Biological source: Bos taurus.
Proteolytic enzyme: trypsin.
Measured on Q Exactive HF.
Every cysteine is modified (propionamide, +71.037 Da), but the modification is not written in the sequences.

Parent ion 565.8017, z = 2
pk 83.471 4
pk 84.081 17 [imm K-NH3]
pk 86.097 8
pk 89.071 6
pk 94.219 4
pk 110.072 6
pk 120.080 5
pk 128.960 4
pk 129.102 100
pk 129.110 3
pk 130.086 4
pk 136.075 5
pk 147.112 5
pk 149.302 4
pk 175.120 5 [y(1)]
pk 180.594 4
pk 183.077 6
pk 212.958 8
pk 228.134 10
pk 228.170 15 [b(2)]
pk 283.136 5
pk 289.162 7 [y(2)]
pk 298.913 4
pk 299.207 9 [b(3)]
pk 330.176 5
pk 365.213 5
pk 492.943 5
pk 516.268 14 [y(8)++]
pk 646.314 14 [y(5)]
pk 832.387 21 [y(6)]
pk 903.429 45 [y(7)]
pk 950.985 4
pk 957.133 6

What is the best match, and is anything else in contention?
#1 VKAWVEENR [0.99]